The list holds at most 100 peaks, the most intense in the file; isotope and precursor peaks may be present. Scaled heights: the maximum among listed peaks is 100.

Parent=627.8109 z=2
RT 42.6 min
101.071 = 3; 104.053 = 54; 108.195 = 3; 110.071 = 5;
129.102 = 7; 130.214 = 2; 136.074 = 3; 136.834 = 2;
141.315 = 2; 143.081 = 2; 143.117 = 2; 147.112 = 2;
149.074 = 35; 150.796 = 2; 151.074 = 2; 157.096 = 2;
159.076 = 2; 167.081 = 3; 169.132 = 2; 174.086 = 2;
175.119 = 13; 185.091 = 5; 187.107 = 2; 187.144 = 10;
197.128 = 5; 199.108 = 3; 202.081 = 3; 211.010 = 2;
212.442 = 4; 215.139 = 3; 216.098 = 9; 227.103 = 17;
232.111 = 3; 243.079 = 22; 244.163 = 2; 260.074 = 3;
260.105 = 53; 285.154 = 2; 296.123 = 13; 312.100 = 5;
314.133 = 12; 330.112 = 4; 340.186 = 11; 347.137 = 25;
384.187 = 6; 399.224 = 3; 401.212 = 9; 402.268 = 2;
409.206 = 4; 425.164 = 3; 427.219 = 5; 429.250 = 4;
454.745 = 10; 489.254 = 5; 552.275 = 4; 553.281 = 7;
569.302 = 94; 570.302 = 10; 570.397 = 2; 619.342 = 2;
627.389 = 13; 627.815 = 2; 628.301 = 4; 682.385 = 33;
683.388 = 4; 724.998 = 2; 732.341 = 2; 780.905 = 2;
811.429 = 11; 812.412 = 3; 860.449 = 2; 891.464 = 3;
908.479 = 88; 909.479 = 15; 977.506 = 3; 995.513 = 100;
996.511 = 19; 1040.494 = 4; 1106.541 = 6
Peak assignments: y9 at 995.513 | y5 at 569.302 | y8 at 908.479 | immonium M at 104.053 | b2 at 260.105 | y6 at 682.385 | b3 at 347.137 | b2-NH3 at 243.079 | y9 M+1 at 996.511 | internal-PE at 227.103 | y8 M+1 at 909.479 | internal-SPE-H2O at 296.123 | y1 at 175.119 | internal-SPE at 314.133 | y7 at 811.429 | internal-PEL at 340.186 | y8++ at 454.745 | y5 M+1 at 570.302 | y3 at 401.212 | internal-QS at 216.098 | y10-H2O++ at 553.281 | y3-NH3 at 384.187 | y10-NH3 at 1106.541 | y9-H2O++ at 489.254 | internal-SPEL at 427.219 | internal-SP at 185.091 | y5-NH3 at 552.275 | b3-NH3 at 330.112 | y6 M+1 at 683.388 | y9-H2O at 977.506 | immonium Q at 101.071 | internal-SP-H2O at 167.081 | a2 at 232.111 | internal-PE-CO at 199.108 | parent++ at 627.815 | internal-SP-CO at 157.096 | y5++ at 285.154
Sequence: MQSPELPAPER (confidence 0.99)
Chemical formula: C53H87N15O18S; Calculated mass: 1253.6074 Da; Mass error: -0.1 ppm; Explained intensity: 81%; Stretches of unproven order: M1-Q2, P7-A8, P9-E10

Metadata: The study's record names Mus musculus and Rattus norvegicus. Experimental condition: material: brain plasma membrane-enriched fraction; genotype: TRPC1 knockout; treatment: affinity purification with anti-TRPC1 antibodies (1A+1B); extract: solubilised in ComplexioLyte CL-91. Proteins were digested with trypsin.